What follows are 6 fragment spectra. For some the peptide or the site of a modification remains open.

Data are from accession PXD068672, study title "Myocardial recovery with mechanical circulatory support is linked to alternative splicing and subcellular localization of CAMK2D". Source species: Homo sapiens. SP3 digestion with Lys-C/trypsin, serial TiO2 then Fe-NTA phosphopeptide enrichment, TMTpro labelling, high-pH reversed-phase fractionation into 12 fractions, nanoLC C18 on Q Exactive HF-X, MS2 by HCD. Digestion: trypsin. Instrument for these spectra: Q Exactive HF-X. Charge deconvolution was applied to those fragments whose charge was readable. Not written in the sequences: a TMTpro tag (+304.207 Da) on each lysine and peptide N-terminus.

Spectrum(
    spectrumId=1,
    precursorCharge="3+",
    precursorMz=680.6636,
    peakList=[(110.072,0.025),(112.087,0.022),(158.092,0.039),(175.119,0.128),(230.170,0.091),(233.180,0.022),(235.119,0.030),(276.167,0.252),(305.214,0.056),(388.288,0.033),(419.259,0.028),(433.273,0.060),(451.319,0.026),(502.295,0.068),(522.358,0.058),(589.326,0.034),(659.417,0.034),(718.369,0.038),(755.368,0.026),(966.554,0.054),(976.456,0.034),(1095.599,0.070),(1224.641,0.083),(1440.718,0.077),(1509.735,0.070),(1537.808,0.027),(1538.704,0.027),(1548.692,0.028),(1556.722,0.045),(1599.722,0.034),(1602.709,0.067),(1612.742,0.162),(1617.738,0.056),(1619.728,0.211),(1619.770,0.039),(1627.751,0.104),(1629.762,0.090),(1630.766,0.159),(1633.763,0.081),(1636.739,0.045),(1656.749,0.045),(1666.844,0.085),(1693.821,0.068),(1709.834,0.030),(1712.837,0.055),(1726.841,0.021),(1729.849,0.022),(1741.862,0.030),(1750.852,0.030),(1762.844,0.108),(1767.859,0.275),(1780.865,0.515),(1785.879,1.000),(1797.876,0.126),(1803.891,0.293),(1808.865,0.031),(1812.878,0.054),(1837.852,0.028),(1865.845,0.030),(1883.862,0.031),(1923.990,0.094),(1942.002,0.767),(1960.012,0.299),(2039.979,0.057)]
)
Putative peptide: QS(+79.97)SEEEEKETR
Estimated confidence: good
Alternatives: QSS(+79.97)EEEEKETR - speculative
Positional isomers that this scan does not fully resolve.
Formula: C68[13C]14H137N18[15N]4O35P | Calculated mass: 2038.9705 Da | From protein: Zinc transporter SLC39A7 (SLC39A7, Q92504) | Location: 274-284 | Protein's organism: Homo sapiens
Matched peaks for the first candidate: y1 +R = 175.12 | y2 +T = 276.17 | y4++ +KE = 419.26 | y5 +E = 966.55 | y6 +E = 1095.60 | y7 +E = 1224.64 | y9 +SE = 1440.72 | b1 +Q = 433.27 | y1-NH3 = 158.09 | y10-H3PO4 = 1509.74 | y10-H3PO4++ = 755.37 | b2-H3PO4 = 502.30 | b3-H3PO4 = 589.33 | b4-H3PO4 = 718.37 | b6-H3PO4 = 976.46 | b8-H3PO4 = 1537.81 | b9-H3PO4 = 1666.84 | prec = 2039.98 | Imm-R-NH3 = 112.09 | tag ion = 305.21

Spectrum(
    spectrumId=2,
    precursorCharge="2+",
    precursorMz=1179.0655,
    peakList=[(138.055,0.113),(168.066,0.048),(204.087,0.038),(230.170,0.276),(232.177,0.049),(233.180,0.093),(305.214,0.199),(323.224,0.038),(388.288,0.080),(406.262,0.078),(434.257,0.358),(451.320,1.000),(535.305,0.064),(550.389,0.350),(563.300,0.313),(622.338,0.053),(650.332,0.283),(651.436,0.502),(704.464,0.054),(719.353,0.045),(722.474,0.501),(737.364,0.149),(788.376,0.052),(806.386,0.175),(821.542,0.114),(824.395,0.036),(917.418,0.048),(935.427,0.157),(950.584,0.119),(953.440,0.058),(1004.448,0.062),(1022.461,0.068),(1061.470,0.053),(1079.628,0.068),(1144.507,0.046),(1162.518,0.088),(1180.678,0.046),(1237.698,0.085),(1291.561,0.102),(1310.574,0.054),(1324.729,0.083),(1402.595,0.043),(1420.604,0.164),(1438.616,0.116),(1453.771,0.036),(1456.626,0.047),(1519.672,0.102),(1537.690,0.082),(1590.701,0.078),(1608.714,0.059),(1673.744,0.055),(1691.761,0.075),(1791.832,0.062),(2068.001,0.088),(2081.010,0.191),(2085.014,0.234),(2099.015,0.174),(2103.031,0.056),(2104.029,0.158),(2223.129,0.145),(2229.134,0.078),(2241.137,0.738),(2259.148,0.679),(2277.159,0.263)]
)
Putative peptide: EESSSES(+79.97)GTEEVATVK
Estimated confidence: fair
Alternatives: EESSS(+79.97)ESGTEEVATVK - speculative
Positional isomers that this scan does not fully resolve.
From protein: Titin (TTN, Q8WZ42) | Location: 4260-4275 | Protein's organism: Homo sapiens
Matched peaks for the first candidate: y1 +K = 451.32 | y2 +V = 550.39 | y3 +T = 651.44 | y4 +A = 722.47 | y5 +V = 821.54 | y6 +E = 950.58 | y7 +E = 1079.63 | y8 +T = 1180.68 | y9 +G = 1237.70 | b1 +E = 434.26 | b2 +E = 563.30 | b3 +S = 650.33 | b4 +S = 737.36 | b5 +S = 824.40 | b6 +E = 953.44 | y4-H2O = 704.46 | b4-H2O = 719.35 | b5-H2O = 806.39 | b6-H2O = 935.43 | b7-H3PO4 = 1022.46 | b11-H3PO4 = 1438.62 | b12-H3PO4 = 1537.69 | b13-H3PO4 = 1608.71 | a1 = 406.26 | a2 = 535.31 | a3 = 622.34 | tag ion = 305.21

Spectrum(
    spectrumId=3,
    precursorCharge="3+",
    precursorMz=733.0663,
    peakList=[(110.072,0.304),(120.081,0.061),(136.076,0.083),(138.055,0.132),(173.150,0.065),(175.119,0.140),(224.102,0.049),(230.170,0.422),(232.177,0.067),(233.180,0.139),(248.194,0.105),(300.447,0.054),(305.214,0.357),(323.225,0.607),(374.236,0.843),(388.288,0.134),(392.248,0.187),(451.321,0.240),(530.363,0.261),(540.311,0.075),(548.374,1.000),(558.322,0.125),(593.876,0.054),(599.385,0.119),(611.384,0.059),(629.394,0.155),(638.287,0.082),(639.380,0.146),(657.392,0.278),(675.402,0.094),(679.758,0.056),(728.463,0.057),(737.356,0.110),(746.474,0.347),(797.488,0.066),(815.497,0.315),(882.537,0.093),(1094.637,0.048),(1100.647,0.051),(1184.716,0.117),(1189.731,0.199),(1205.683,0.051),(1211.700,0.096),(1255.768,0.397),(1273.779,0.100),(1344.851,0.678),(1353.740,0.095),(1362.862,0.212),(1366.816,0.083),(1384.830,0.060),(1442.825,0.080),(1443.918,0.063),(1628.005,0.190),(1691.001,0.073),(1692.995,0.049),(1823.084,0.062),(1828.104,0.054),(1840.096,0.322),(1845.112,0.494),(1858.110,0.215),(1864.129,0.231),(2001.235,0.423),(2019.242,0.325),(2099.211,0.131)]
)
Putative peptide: S(+79.97)PSVPKS(+79.97)PTPK
Estimated confidence: fair
Alternatives: S(+79.97)PSVPKSPT(+79.97)PK - speculative
Positional isomers that this scan does not fully resolve.
From protein: Alpha-parvin (PARVA, Q9NVD7) | Location: 8-18 | Protein's organism: Homo sapiens
Matched peaks for the first candidate: y1 +K = 451.32 | y2 +P = 548.37 | y4 +PT = 746.47 | y7 +PKS(+79.97) = 1442.83 | y2-H2O = 530.36 | y4-H2O = 728.46 | y5-H3PO4 = 815.50 | y7-H3PO4 = 1344.85 | y8-H3PO4 = 1443.92 | y10-H3PO4 = 1628.01 | b3-H3PO4 = 558.32 | b3-H2O = 638.29 | b4-H3PO4 = 657.39 | b4-H2O = 737.36 | b6-H3PO4++ = 593.88 | b7-H3PO4 = 1353.74 | tag ion = 305.21

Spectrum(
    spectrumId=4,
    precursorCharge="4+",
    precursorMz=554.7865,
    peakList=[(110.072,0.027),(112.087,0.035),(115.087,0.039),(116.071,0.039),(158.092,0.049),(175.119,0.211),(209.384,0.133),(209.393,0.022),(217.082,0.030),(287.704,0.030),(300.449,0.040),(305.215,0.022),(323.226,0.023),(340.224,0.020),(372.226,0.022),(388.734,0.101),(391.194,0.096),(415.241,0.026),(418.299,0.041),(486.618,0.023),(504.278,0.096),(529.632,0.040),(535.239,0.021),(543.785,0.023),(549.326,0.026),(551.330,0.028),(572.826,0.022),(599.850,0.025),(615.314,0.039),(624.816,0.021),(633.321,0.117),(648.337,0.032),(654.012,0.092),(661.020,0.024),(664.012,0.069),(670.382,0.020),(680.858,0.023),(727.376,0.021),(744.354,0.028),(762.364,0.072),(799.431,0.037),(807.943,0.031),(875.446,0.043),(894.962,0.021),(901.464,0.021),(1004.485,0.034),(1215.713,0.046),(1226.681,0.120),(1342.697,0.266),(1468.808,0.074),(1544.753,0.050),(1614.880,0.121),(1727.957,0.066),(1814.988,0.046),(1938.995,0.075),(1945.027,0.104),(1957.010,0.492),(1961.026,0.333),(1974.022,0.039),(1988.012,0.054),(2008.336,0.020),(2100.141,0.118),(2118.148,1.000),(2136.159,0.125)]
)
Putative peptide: LRSDLS(+79.97)RELEEISER
Estimated confidence: good
Alternatives: LRS(+79.97)DLSRELEEISER - speculative
Positional isomers that this scan does not fully resolve.
Formula: C83[13C]7H156N25[15N]2O35P | Calculated mass: 2215.1170 Da
Matched peaks for the first candidate: y1 +R = 175.12 | y3 +SE = 391.19 | y4 +I = 504.28 | y5 +E = 633.32 | y6 +E = 762.36 | y7 +L = 875.45 | y8 +E = 1004.49 | b1 +L = 418.30 | b2++ +R = 287.70 | b4++ +SD = 388.73 | y1-NH3 = 158.09 | y5-H2O = 615.31 | y6-H2O = 744.35 | y11-H3PO4 = 1342.70 | y13-H3PO4 = 1544.75 | b11-H3PO4 = 1614.88 | b11-H3PO4++ = 807.94 | b12-H3PO4 = 1727.96 | b13-H3PO4 = 1814.99 | Imm-R-NH3 = 112.09 | tag ion = 305.22

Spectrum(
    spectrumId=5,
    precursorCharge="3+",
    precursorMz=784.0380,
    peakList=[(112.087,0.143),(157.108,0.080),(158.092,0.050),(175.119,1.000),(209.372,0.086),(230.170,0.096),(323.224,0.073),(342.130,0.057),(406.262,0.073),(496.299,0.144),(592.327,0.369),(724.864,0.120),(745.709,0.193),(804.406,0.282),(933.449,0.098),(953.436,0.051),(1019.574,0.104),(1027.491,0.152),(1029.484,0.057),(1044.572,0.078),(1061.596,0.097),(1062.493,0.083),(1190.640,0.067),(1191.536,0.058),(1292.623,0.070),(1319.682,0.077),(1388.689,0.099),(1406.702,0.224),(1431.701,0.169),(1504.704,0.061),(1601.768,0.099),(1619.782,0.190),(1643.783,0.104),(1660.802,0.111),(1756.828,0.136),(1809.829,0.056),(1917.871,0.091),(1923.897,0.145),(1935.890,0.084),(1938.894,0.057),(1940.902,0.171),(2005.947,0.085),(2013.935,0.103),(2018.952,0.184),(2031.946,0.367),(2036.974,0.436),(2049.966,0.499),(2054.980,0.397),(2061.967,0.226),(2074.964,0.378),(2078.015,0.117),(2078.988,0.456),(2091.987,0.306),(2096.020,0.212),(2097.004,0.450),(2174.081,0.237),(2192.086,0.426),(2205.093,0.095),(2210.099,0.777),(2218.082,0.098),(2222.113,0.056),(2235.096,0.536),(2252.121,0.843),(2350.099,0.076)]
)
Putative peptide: TGEPDEEEGTFRSS(+79.97)IRR
Estimated confidence: tentative
Alternatives: TGEPDEEEGTFRS(+79.97)SIRR - speculative; TGEPDEEEGT(+79.97)FRSSIRR - speculative
Positional isomers that this scan does not fully resolve.
From protein: Phospholemman (FXYD1, O00168) | Location: 70-86 | Protein's organism: Homo sapiens
Matched peaks for the first candidate: y1 +R = 175.12 | b1 +T = 406.26 | b3 +GE = 592.33 | b5 +PD = 804.41 | b6 +E = 933.45 | b7 +E = 1062.49 | b8 +E = 1191.54 | y1-H2O = 157.11 | y1-NH3 = 158.09 | y9-H3PO4 = 1061.60 | y10-H3PO4 = 1190.64 | y11-H3PO4 = 1319.68 | y12-H3PO4++ = 724.86 | y14-H3PO4 = 1660.80 | b16-H3PO4 = 2078.02 | prec = 2350.10 | internal EPD = 342.13 | Imm-R-NH3 = 112.09

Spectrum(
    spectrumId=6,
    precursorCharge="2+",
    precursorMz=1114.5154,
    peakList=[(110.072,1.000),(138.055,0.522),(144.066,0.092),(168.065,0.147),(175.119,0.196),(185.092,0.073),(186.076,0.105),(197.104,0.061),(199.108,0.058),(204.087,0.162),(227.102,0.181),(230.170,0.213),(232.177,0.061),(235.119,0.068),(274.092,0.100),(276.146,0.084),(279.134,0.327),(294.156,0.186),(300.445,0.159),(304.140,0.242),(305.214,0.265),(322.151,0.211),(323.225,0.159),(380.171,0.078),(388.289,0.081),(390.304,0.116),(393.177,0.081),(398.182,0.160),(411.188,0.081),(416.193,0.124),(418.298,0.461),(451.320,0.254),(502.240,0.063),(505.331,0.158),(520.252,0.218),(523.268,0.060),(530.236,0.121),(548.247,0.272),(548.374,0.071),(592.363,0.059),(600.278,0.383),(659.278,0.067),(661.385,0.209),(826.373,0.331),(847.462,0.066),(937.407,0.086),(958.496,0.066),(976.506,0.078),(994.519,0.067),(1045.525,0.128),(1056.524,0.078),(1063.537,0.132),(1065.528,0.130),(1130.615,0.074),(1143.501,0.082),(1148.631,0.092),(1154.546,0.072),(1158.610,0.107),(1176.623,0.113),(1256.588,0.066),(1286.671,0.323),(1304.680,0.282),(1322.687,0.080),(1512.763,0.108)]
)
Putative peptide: LSSS(+79.97)WESLQPEPSHPY
Estimated confidence: good
Formula: C91[13C]7H144N21[15N]2O34P | Calculated mass: 2227.0159 Da | From protein: Spectrin beta chain, erythrocytic (SPTB, P11277) | Location: 2122-2137 | Protein's organism: Homo sapiens
Matched peaks: y2 +PY = 279.13 | y3 +H = 416.19 | y5 +PS = 600.28 | y7 +PE = 826.37 | y10 +SLQ = 1154.55 | b1 +L = 418.30 | b2 +S = 505.33 | b3 +S = 592.36 | y3-H2O = 398.18 | y8-NH3 = 937.41 | b4-H3PO4 = 661.39 | b5-H3PO4 = 847.46 | b6-H3PO4 = 976.51 | b7-H3PO4 = 1063.54 | b7-H2O = 1143.50 | b8-H3PO4 = 1176.62 | b8-H2O = 1256.59 | b9-H3PO4 = 1304.68 | a1 = 390.30 | prec-H3PO4++ = 1065.53 | internal PS = 185.09 | internal PE-CO = 199.11 | internal PE = 227.10 | internal HP = 235.12 | internal PSH-H2O = 304.14 | internal PSH = 322.15 | internal PEPS = 411.19 | internal PEPSH = 548.25 | Imm-H = 110.07 | tag ion = 305.21